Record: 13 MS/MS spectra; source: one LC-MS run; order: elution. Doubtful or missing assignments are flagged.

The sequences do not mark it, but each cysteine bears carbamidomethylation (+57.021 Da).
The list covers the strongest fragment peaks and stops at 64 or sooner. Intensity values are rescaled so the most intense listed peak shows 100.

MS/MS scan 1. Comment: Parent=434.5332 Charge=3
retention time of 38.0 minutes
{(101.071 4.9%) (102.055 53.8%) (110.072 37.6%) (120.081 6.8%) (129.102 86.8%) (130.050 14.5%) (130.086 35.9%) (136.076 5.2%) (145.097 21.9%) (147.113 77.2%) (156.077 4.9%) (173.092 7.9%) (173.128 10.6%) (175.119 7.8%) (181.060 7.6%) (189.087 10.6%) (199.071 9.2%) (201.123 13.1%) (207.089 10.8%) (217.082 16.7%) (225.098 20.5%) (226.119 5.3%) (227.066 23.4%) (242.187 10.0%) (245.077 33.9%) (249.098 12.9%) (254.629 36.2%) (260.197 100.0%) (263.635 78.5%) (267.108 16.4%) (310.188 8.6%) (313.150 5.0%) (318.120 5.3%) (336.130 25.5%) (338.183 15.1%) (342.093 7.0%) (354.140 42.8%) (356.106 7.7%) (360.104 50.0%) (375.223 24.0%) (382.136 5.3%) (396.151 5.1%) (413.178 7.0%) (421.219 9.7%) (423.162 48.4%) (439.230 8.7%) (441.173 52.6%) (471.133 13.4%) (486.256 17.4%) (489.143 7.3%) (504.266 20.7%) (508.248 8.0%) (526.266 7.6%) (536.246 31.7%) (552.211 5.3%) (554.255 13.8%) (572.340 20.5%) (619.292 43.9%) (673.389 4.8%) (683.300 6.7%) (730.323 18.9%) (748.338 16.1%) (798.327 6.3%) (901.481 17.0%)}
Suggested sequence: unidentified

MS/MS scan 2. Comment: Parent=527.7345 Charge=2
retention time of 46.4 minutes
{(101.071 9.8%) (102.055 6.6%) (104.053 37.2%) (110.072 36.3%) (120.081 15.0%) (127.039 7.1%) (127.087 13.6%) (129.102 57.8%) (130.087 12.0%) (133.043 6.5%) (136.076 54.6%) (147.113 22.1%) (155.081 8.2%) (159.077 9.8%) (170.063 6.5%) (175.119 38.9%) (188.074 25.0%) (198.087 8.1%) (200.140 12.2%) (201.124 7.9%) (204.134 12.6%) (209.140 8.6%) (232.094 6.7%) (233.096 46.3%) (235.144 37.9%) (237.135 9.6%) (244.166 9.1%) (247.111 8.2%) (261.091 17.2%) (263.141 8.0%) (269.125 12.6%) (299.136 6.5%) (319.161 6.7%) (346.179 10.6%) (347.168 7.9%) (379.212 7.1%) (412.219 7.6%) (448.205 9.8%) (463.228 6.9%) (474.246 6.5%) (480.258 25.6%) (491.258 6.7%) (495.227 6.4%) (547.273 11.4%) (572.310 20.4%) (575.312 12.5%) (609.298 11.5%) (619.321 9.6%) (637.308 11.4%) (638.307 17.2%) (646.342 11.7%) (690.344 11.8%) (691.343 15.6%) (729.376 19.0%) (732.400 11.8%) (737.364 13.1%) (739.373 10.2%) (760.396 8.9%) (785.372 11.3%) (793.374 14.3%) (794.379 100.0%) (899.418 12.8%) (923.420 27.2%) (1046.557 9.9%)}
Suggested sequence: MEGGAETGFR (confident)
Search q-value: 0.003
Fragment annotation: 102.055: immonium E | 104.053: immonium M | 120.081: immonium F | 175.119: y1 | 233.096: a2 | 261.091: b2 | 379.212: y3 | 463.228: y4-NH3 | 480.258: y4 | 609.298: y5 | 737.364: y7 | 794.379: y8 | 923.420: y9

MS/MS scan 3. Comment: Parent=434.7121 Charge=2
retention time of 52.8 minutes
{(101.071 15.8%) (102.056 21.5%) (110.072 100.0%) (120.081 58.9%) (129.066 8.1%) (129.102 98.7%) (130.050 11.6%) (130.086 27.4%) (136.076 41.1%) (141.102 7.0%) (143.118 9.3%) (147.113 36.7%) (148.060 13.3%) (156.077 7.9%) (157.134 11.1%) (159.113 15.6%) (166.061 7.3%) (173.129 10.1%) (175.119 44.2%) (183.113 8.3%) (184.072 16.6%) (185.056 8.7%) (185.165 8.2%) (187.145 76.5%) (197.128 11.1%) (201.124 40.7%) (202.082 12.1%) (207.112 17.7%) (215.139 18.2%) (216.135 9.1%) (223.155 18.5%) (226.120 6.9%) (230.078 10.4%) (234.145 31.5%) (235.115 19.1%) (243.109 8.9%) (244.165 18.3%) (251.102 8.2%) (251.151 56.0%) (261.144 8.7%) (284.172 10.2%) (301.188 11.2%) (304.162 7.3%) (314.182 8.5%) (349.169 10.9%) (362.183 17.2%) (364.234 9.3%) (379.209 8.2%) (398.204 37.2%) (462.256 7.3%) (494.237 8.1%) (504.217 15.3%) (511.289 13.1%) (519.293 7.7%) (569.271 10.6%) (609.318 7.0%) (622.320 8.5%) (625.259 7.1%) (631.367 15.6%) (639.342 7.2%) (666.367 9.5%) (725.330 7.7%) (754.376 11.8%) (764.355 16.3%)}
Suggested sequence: NDQLHLE (probable)
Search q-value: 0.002
Fragment annotation: 101.071: immonium Q | 102.056: immonium E | 110.072: immonium H | 130.050: y1-H2O | 148.060: y1 | 202.082: a2 | 230.078: b2 | 261.144: y2 | 398.204: y3 | 511.289: y4 | 622.320: y5-NH3 | 639.342: y5 | 754.376: y6

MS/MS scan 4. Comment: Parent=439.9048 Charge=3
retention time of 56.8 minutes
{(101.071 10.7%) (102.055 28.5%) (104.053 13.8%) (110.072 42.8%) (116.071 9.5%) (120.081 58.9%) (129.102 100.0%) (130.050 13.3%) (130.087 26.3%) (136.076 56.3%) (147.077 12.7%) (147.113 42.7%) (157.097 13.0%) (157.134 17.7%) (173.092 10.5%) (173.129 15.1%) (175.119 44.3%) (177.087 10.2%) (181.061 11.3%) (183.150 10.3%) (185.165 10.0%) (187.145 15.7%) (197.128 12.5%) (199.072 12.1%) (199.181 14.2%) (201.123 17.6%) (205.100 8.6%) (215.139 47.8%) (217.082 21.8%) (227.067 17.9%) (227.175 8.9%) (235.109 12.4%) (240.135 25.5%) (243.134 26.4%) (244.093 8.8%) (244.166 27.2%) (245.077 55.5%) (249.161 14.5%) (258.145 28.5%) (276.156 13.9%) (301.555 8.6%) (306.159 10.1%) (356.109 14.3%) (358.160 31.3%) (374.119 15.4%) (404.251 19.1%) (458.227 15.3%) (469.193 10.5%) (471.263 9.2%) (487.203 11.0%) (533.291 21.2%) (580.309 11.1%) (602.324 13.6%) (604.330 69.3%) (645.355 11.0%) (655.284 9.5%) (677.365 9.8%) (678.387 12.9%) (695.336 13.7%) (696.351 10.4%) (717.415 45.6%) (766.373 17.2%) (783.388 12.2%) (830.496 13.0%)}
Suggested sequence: LEDELLAEKEK picked at isotope +1 (confident)
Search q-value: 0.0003
Fragment annotation: 102.055: immonium E | 129.102: y1-H2O | 130.087: y1-NH3 | 147.113: y1 | 215.139: a2 | 243.134: b2 | 258.145: y2-H2O | 276.156: y2 | 356.109: int EDE-H2O | 358.160: b3 | 374.119: int EDE | 404.251: y3 | 458.227: int AEKE | 469.193: b4-H2O | 487.203: b4 | 533.291: y4 | 604.330: y5 | 717.415: y6 | 830.496: y7

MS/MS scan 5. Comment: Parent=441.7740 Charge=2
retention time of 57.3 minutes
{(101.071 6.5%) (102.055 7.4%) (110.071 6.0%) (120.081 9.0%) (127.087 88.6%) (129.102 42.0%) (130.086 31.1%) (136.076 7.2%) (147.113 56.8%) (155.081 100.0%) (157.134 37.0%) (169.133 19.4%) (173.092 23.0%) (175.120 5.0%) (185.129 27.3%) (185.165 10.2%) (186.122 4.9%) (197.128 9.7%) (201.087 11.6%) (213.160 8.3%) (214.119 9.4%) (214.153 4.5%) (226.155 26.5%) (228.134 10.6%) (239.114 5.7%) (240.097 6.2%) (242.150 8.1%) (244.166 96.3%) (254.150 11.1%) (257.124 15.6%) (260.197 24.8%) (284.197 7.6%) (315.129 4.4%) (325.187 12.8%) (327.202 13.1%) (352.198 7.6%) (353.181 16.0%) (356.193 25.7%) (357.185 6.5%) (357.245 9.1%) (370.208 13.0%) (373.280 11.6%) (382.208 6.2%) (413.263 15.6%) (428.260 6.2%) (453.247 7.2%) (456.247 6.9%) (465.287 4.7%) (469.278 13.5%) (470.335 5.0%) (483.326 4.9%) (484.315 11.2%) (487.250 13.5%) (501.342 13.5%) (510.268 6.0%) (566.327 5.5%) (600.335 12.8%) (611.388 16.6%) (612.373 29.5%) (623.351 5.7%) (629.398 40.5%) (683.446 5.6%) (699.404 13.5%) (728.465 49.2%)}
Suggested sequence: GPVQQIIK (confident)
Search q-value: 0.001
Fragment annotation: 101.071: immonium Q | 127.087: a2 | 129.102: y1-H2O | 130.086: y1-NH3 | 147.113: y1 | 155.081: b2 | 169.133: int PV-CO | 197.128: int PV | 214.153: int QI-CO | 226.155: a3 | 228.134: int VQ | 242.150: int QI | 254.150: b3 | 257.124: int QQ | 260.197: y2 | 325.187: int PVQ | 356.193: int VQQ | 370.208: int QQI | 373.280: y3 | 382.208: b4 | 413.263: y7(2+) | 453.247: int PVQQ | 469.278: int VQQI | 483.326: y4-H2O | 484.315: y4-NH3 | 501.342: y4 | 510.268: b5 | 566.327: int PVQQI | 612.373: y5-NH3 | 623.351: b6 | 629.398: y5 | 728.465: y6

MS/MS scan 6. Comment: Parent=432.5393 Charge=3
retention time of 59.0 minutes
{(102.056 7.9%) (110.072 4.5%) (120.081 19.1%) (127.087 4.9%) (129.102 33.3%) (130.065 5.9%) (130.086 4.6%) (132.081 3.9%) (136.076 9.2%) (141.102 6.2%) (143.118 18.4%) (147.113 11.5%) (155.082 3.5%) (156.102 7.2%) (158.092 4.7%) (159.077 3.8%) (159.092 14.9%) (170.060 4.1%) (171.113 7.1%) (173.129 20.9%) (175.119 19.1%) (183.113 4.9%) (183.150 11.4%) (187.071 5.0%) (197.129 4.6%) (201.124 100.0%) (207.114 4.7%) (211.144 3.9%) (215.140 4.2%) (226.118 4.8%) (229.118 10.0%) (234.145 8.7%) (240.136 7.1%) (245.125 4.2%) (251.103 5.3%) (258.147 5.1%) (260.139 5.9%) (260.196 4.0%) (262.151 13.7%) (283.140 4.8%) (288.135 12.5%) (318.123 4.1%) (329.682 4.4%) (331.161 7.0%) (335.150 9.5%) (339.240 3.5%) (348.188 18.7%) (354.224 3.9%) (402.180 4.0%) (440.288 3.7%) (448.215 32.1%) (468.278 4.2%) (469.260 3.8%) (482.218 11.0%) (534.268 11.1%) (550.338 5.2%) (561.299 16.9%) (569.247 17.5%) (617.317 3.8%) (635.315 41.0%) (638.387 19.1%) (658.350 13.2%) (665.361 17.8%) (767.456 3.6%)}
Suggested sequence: KWPGAGESFCR picked at isotope +1 (probable)
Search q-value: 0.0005
Fragment annotation: 102.056: immonium E | 120.081: immonium F | 158.092: b2(2+) | 159.092: immonium W | 175.119: y1 | 318.123: y2-NH3 | 335.150: y2 | 469.260: b4 | 482.218: y3 | 569.247: y4

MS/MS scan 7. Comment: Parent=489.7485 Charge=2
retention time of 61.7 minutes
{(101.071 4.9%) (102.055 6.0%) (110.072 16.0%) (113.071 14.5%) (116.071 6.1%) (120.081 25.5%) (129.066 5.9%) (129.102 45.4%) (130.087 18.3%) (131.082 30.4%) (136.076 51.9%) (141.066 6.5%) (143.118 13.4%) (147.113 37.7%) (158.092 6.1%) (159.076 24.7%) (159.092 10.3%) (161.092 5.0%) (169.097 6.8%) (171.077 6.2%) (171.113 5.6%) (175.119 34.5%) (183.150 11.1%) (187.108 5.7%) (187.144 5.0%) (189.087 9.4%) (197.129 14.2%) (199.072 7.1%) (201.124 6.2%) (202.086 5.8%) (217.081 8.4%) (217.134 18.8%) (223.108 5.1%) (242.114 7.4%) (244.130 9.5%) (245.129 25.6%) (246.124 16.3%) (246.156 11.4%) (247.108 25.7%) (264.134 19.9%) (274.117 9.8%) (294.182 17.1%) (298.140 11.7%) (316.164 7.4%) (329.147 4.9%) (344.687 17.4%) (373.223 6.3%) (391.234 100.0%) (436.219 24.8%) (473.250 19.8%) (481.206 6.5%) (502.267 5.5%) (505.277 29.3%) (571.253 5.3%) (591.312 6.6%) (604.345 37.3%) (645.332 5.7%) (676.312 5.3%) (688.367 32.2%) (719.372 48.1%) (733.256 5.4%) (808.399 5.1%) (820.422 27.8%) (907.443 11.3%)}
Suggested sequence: ASTDVNPFK (confident)
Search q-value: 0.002
Fragment annotation: 120.081: immonium F | 129.102: y1-H2O | 130.087: y1-NH3 | 131.082: a2 | 141.066: b2-H2O | 147.113: y1 | 159.076: b2 | 161.092: int ST-CO | 171.077: int ST-H2O | 189.087: int ST | 199.072: int TD-H2O | 217.081: int TD | 217.134: int PF-CO | 242.114: b3-H2O | 245.129: int PF | 294.182: y2 | 329.147: int DVN | 373.223: y3-H2O | 391.234: y3 | 505.277: y4 | 604.345: y5 | 719.372: y6 | 820.422: y7

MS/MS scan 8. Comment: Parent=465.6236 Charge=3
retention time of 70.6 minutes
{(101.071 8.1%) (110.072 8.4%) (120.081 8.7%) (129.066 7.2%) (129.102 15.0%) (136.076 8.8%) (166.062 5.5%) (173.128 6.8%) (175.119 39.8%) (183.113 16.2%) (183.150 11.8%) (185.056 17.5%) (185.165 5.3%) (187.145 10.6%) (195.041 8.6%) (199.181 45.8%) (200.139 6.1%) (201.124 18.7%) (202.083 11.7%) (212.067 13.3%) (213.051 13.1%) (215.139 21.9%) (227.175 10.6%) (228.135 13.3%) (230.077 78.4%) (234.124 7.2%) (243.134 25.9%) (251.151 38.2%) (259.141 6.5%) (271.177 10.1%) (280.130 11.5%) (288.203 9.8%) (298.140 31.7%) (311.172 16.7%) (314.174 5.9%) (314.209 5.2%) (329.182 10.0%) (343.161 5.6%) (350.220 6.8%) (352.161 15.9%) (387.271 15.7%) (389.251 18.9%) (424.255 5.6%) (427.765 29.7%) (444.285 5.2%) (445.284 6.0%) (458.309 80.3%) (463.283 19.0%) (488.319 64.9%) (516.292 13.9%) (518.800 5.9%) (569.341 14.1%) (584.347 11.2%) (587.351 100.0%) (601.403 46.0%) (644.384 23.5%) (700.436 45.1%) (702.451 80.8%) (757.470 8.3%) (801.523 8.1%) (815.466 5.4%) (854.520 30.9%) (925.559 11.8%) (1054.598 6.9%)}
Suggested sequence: LIIEAPIKNQVR picked at isotope +1 (confident)
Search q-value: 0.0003
Fragment annotation: 101.071: immonium Q | 175.119: y1 | 199.181: a2 | 227.175: b2 | 280.130: int EAP-H2O | 298.140: int EAP | 314.174: int IEA | 427.765: y7(2+) | 463.283: y8(2+) | 516.292: y4 | 518.800: y9-H2O(2+) | 584.347: y10(2+) | 644.384: y5 | 757.470: y6 | 854.520: y7 | 925.559: y8 | 1054.598: y9

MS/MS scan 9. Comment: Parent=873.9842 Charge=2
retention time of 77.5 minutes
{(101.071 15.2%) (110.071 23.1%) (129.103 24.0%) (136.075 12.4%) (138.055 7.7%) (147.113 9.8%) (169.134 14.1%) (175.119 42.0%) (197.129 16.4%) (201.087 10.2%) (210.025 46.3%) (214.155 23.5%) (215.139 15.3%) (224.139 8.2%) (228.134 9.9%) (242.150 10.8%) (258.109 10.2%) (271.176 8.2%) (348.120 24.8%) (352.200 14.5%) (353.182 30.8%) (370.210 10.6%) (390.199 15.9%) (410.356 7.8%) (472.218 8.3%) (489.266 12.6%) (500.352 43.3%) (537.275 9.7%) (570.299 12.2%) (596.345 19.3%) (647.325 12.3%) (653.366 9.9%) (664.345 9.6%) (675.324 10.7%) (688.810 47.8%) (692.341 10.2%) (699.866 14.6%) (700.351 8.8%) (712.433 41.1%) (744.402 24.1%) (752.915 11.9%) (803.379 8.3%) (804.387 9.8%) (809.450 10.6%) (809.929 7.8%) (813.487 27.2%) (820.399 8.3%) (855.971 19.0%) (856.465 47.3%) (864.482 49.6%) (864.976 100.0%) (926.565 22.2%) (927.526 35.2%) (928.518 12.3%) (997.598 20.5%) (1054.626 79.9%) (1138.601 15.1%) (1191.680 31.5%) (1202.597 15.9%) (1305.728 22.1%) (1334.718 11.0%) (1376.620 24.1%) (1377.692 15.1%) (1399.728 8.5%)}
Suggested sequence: QIQANHGALTPDVIIR picked at isotope +1 (confident)
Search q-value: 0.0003
Fragment annotation: 101.071: a1 | 110.071: immonium H | 175.119: y1 | 197.129: int LT-H2O | 214.155: a2 | 215.139: int LT | 224.139: b2-H2O | 242.150: b2 | 271.176: y2-NH3 | 352.200: b3-H2O | 353.182: b3-NH3 | 370.210: b3 | 500.352: y4 | 537.275: b5-H2O | 596.345: y11(2+) | 653.366: y12(2+) | 664.345: b13-H2O(2+) | 675.324: b6-NH3 | 692.341: b6 | 712.433: y6 | 744.402: y14-NH3(2+) | 752.915: y14(2+) | 803.379: b8-NH3 | 804.387: b8-NH3 M+1 | 809.450: y15(2+) | 813.487: y7 | 820.399: b8 | 864.482: precursor-H2O(2+) | 864.976: precursor-NH3(2+) | 926.565: y8 | 997.598: y9 | 1054.626: y10 | 1191.680: y11 | 1305.728: y12

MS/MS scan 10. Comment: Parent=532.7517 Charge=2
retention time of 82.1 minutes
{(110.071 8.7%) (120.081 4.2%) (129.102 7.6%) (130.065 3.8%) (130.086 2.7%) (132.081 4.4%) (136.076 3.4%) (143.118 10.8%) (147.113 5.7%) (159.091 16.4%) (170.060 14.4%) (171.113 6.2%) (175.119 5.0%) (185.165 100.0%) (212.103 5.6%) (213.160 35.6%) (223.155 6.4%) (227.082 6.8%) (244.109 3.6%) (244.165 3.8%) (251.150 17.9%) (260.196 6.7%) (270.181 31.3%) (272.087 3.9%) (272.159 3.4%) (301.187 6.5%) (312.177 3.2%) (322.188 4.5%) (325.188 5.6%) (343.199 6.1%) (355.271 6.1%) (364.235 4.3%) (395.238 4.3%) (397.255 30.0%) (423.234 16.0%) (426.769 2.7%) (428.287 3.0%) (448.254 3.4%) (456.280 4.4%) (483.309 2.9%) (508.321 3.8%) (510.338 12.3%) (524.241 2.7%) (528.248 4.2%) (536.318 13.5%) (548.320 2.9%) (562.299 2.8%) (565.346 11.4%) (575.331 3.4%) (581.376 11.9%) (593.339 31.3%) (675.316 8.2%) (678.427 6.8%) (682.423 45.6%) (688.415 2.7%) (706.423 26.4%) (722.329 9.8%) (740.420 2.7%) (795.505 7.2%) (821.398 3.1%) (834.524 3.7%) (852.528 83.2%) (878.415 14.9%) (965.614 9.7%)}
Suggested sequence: WGVCNFGPK (probable)
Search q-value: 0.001
Fragment annotation: 120.081: immonium F | 129.102: y1-H2O | 130.086: y1-NH3 | 147.113: y1 | 159.091: immonium W | 244.109: b2 | 244.165: y2 | 301.187: y3 | 448.254: y4 | 524.241: precursor-NH3(2+) | 562.299: y5 | 722.329: y6 | 821.398: y7 | 878.415: y8

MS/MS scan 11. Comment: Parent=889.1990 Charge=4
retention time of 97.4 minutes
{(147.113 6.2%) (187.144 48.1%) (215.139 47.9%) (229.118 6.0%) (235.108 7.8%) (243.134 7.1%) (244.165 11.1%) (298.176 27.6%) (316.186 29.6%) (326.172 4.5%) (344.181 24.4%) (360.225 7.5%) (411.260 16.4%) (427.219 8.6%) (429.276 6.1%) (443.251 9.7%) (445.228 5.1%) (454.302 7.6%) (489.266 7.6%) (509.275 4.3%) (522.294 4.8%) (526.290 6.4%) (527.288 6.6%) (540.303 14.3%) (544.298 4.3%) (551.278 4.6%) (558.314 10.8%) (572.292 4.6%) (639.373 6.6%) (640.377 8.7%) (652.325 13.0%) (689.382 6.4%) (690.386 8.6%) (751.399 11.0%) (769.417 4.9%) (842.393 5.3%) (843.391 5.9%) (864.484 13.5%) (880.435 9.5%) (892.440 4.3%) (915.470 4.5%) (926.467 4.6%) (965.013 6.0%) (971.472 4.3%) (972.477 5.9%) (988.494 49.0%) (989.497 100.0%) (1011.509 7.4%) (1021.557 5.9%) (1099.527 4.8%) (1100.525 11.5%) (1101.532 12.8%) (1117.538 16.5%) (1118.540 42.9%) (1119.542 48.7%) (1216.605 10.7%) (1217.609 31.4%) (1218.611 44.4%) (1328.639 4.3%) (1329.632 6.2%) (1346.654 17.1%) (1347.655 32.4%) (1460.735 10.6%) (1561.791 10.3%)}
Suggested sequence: TERPVNSAALSPLQEHVVLGGGQEAMEVTTSSTR picked at isotope +2 (possible); else LTTLDLESNMITDVSYFFKEM[Oxidation]TTLTQLNLR (unlikely)
More than one peptide fits the precursor and some of the fragments.
Fragment annotation for the first candidate: 551.278: y5 | 652.325: y6 | 751.399: y7 | 880.435: y8 | 915.470: b17(2+) | 926.467: b9 | 965.013: b18(2+) | 971.472: y19-NH3(2+) | 1021.557: b19(2+) | 1099.527: y21-H2O(2+)

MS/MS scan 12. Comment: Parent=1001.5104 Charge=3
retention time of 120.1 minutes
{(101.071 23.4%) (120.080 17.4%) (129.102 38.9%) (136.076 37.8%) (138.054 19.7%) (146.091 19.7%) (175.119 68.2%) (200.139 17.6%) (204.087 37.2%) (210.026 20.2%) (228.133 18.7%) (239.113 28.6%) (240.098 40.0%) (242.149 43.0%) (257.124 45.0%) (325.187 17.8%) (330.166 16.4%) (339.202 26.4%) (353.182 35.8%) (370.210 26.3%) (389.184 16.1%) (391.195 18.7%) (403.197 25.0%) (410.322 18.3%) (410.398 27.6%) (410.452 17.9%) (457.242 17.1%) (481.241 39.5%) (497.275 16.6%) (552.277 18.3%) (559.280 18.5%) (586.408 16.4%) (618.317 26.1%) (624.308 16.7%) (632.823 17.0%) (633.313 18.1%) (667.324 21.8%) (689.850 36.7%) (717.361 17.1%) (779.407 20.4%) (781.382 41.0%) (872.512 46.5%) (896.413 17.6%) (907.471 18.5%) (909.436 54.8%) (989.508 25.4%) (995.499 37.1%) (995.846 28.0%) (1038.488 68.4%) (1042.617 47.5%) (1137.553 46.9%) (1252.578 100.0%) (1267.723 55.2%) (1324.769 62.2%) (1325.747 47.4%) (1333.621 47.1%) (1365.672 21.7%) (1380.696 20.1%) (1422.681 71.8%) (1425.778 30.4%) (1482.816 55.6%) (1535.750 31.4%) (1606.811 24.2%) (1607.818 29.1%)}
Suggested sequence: QQLQADLQDKNIALGIDVEQYNLTDR picked at isotope +1 (probable); else QQLQADLQDKN[Deamidated]IALGIDVEQYNLTDR (unlikely)
Deamidation and a 13C precursor both add about 1 Da.
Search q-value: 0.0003
Fragment annotation for the first candidate: 101.071: a1 | 136.076: immonium Y | 175.119: y1 | 200.139: int NI-CO | 228.133: int NI | 239.113: b2-H2O | 240.098: b2-NH3 | 242.149: int QL | 257.124: b2 | 330.166: int LTD | 353.182: b3-NH3 | 370.210: b3 | 391.195: y3 | 481.241: b4-NH3 | 552.277: b5-NH3 | 618.317: y5 | 632.823: b11-H2O(2+) | 633.313: b11-NH3(2+) | 689.850: b12-NH3(2+) | 779.407: b7-H2O | 781.382: y6 | 907.471: b8-H2O | 909.436: y7 | 995.499: precursor-NH3(3+) | 1038.488: y8 | 1137.553: y9 | 1252.578: y10 | 1365.672: y11 | 1422.681: y12 | 1535.750: y13 | 1606.811: y14 | 1607.818: y14 M+1

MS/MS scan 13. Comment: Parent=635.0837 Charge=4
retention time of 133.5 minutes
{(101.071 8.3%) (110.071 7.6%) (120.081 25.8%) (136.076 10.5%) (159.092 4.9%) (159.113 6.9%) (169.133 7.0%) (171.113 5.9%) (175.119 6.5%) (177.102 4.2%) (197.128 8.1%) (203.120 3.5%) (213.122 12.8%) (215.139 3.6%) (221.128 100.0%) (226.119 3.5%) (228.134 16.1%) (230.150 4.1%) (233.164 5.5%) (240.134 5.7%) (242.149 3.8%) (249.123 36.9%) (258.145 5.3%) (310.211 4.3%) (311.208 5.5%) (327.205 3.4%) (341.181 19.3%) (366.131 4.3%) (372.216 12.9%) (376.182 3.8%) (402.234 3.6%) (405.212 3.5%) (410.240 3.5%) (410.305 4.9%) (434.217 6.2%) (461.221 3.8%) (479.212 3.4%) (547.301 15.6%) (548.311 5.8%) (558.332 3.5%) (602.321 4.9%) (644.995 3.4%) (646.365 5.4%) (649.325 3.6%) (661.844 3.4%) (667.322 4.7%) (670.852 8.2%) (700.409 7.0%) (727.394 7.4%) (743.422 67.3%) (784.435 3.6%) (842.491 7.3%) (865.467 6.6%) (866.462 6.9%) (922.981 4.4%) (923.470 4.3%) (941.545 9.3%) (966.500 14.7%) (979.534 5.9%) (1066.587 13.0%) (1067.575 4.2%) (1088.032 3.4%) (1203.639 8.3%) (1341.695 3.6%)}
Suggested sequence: TFLGSVSDYIIHHSHVPVLVCR picked at isotope +1 (confident)
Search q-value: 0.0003
Fragment annotation: 110.071: immonium H | 120.081: immonium F | 136.076: immonium Y | 169.133: int VP-CO | 171.113: int LG | 175.119: y1 | 197.128: int VP | 221.128: a2 | 240.134: int LGS-H2O | 249.123: b2 | 258.145: int LGS | 310.211: int PVL | 366.131: int SDY | 372.216: y6(2+) | 405.212: int FLGS | 434.217: y3 | 461.221: int HSHV | 479.212: int SDYI | 547.301: y4 | 602.321: y10(2+) | 646.365: y5 | 661.844: y11-H2O(2+) | 670.852: y11(2+) | 727.394: y12(2+) | 743.422: y6 | 842.491: y7 | 865.467: y14(2+) | 922.981: y15(2+) | 966.500: y16(2+) | 1066.587: y9 | 1203.639: y10

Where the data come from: Sampled organism(s): Dreissena rostriformis bugensis. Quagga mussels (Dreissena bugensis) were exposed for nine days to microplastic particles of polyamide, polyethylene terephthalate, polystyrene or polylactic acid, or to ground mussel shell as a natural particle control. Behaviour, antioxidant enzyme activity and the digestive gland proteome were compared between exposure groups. Conditions of this sample: material: digestive gland. Proteins were subjected to digestion with trypsin. Spectra from Q Exactive HF-X.